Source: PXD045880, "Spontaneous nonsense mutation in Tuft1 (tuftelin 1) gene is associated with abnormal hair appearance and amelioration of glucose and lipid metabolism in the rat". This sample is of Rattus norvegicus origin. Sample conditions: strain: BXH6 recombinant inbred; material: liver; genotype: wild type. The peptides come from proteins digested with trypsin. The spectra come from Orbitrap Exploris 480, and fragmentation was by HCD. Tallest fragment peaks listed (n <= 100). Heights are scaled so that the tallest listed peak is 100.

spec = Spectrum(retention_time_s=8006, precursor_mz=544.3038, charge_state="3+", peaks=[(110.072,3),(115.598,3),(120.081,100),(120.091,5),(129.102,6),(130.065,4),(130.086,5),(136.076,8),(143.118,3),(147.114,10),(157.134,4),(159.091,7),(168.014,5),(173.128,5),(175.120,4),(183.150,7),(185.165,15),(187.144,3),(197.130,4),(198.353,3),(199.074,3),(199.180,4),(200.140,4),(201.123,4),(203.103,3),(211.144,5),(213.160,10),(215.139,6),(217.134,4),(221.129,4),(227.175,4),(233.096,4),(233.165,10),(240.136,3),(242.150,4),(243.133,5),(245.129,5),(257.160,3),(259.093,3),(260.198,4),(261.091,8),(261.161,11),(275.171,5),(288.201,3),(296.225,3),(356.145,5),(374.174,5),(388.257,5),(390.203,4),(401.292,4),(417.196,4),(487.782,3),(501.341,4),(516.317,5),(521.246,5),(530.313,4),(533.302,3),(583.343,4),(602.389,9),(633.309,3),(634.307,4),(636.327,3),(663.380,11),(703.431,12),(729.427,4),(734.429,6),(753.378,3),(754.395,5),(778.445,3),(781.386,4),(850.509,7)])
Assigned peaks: 120.081 is F immonium, 129.102 is y1-H2O, 130.086 is y1-NH3, 147.114 is y1, 187.144 is internal TL-CO, 197.130 is internal TL-H2O, 199.180 is internal LL-CO, 203.103 is internal TT, 215.139 is internal TL, 227.175 is internal LL, 233.096 is a2, 233.165 is internal LF-CO, 242.150 is internal LQ, 243.133 is internal EL, 257.160 is y2-H2O, 261.091 is b2, 261.161 is internal LF, 275.171 is y2, 374.174 is b3, 388.257 is y3, 390.203 is internal ELF, 501.341 is y4, 521.246 is b4, 602.389 is y5, 703.431 is y6, 781.386 is b6, 850.509 is y7
Candidate: MELFLFFTTLLQK [secure]
Molecular formula: C80H123N15O19S
Precursor mass error: +3.4 ppm
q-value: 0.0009